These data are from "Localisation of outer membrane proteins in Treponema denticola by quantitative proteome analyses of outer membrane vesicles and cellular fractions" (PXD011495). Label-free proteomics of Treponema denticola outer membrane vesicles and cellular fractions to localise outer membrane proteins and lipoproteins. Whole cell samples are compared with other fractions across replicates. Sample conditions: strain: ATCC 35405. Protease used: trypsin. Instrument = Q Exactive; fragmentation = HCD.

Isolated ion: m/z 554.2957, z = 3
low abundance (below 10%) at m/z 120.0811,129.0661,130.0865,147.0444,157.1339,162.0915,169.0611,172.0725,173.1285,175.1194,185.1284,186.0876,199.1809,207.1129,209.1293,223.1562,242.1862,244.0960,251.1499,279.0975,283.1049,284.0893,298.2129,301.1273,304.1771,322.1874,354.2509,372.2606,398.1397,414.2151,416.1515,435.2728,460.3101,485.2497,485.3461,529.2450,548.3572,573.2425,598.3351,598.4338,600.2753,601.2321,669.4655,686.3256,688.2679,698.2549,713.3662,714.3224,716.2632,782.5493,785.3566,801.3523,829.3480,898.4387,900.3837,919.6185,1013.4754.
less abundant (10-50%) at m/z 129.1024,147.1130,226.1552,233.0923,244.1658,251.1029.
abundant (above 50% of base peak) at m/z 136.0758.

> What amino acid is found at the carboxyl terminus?
Lysine, symbol K.

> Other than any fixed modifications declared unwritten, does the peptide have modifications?
Modifications to report: none.

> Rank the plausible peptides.
YDGQDYHLAILKPK - 0.99

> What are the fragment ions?
ion	m/z
y1-H2O	129.1024
y1-NH3	130.0865
imm Y	136.0758
y1	147.1130
internal LA-CO	157.1339
internal LA	185.1284
internal GQ	186.0876
internal HL-CO	223.1562
y2-H2O	226.1552
internal LK	242.1862
y2	244.1658
a2	251.1029
internal HL	251.1499
b2	279.0975
internal LAI	298.2129
internal YH	301.1273
internal HLA	322.1874
y3-H2O	354.2509
y3	372.2606
internal YHL	414.2151
internal HLAI	435.2728
y8++	460.3101
internal YHLA	485.2497
y4	485.3461
internal DYHL	529.2450
y5	598.4338
y6	669.4655
y7	782.5493
y8	919.6185

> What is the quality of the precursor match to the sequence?
Theoretical m/z = 554.2946, thus error = +1.9 ppm.

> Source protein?
VWFA domain-containing protein (TDE_2694, Q73J82), residues 674 to 687.

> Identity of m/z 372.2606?
m/z 372.2606, ion y3, the last 3 residues (KPK), charge 1+.

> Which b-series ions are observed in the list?
b2.